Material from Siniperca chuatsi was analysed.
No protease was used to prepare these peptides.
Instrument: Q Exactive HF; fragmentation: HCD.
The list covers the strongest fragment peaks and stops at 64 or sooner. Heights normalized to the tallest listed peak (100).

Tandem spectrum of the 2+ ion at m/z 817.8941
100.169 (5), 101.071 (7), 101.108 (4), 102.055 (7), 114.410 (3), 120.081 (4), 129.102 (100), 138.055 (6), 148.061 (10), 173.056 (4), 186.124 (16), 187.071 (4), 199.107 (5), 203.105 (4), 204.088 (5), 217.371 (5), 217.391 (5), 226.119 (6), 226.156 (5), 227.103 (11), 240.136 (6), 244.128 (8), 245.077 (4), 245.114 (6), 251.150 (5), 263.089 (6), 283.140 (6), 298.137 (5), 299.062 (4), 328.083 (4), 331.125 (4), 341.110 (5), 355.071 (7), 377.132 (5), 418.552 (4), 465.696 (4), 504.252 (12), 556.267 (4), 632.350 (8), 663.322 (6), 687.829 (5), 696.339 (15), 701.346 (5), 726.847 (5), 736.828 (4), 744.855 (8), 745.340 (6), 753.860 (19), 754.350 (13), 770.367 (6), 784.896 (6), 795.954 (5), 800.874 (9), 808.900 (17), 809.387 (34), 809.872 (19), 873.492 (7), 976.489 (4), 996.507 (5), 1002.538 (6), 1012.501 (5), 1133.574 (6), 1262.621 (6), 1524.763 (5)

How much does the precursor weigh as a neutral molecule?
1633.774 Da, which is the difference m/z − 1.00728 multiplied by 2.

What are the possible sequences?
1) KDEEMEQIKRNSQ: confident

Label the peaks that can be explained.
504.252 = y4; 632.350 = y5; 873.492 = y7; 1002.538 = y8; 1133.574 = y9; 1262.621 = y10; 696.339 = y11++; 753.860 = y12++; 244.128 = b2; 701.346 = b11++; 744.855 = b12++; 331.125 = y3-NH3; 687.829 = y11-NH3++; 745.340 = y12-NH3++; 226.119 = b2-H2O; 227.103 = b2-NH3; 101.108 = a1; 808.900 = parent-H2O++; 809.387 = parent-NH3++; 101.071 = imm Q; 102.055 = imm E